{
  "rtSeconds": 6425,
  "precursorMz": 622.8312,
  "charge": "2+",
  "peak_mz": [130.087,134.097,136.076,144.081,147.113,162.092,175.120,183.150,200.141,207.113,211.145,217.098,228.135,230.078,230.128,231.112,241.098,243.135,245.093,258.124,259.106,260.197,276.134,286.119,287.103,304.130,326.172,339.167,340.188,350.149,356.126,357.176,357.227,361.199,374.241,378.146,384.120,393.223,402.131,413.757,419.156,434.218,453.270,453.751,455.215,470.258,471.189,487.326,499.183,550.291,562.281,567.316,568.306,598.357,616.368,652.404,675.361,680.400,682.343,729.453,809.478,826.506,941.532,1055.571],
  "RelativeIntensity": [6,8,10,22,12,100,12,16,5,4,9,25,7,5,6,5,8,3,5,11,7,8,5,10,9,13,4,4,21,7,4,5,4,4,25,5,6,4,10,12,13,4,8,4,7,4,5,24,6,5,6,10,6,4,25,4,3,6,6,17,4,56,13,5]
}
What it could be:
- [+42.0106]-FNDPIEINLK [medium]
Observed mass: 1243.648 Da
Labelled peaks:
- y1-NH3+, 130.087
- y1+, 147.113
- a1+, 162.092
- internal PI-CO, 183.150
- internal IN-CO, 200.141
- internal PI, 211.145
- internal IN, 228.135
- internal ND, 230.078
- internal IE, 243.135
- y2+, 260.197
- a2+, 276.134
- b2-H2O+, 286.119
- b2-NH3+, 287.103
- b2+, 304.130
- internal DPI, 326.172
- internal EIN-H2O, 339.167
- internal PIE, 340.188
- internal EIN, 357.176
- y3+, 374.241
- b3-NH3+, 402.131
- y7++, 413.757
- b3+, 419.156
- internal PIEI, 453.270
- internal DPIE, 455.215
- y4+, 487.326
- b4-NH3+, 499.183
- internal PIEIN, 567.316
- y5-H2O+, 598.357
- y5+, 616.368
- internal PIEINL, 680.400
- y6+, 729.453
- y7-NH3+, 809.478
- y7+, 826.506
- y8+, 941.532
- y9+, 1055.571

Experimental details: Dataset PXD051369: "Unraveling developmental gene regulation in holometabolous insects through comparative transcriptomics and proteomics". Species: Bombyx mori. Recorded for this sample: material: whole animal; time: pupa, day 3 post-pupation; stage: pupa. The protease used was trypsin. Fragmentation by HCD; spectra measured on Orbitrap Exploris 480.